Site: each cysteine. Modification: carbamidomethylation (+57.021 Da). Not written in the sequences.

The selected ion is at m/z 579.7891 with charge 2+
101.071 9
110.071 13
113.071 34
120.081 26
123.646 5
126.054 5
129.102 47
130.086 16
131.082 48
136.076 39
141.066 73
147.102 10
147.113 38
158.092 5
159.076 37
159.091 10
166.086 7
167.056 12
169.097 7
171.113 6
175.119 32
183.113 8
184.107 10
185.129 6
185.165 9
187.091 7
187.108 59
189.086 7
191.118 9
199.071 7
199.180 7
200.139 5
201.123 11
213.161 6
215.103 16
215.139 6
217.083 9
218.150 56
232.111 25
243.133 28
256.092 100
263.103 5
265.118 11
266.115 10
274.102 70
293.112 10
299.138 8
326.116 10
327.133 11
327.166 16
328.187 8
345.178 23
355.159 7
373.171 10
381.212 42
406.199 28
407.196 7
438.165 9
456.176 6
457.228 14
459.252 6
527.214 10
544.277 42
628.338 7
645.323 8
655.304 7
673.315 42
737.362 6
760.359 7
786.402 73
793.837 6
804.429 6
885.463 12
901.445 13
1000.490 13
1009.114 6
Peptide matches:
1. GTDVIEYYAK (99%)
Formula: C53H79N11O18; Precursor mass error: +2.8 ppm; Bonds covered: 8 of 9; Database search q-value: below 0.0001
Annotation:
ion	m/z
y1	147.11
y2	218.15
y3	381.21
y4	544.28
y5	673.32
y6	786.40
y7	885.46
y8	1000.49
b2	159.08
b3	274.10
b4	373.17
y1-18	129.10
y1-17	130.09
y2-18	200.14
y2-17	201.12
y5-18	655.30
b2-18	141.07
b3-18	256.09
b4-18	355.16
b7-18	760.36
a2	131.08
a4	345.18
int VI-28	185.17
int DV-28	187.11
int TD-28	189.09
int TD-18	199.07
int VI	213.16
int DV	215.10
int IE-28	215.14
int TD	217.08
int IE	243.13
int EY-28	265.12
int EY	293.11
int YY-28	299.14
int YY	327.13
int DVI	328.19
int IEY	406.20
int EYY-18	438.17
int EYY	456.18
int DVIE	457.23
int EYYA	527.21
imm Y	136.08

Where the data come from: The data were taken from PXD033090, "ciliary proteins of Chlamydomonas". Species: Chlamydomonas reinhardtii. Conditions of this sample: strain: 21gr (CC-1690, mt+); genotype: wild type; material: cilia. Protease for the digest: trypsin. Spectra from Q Exactive HF, fragmentation method HCD.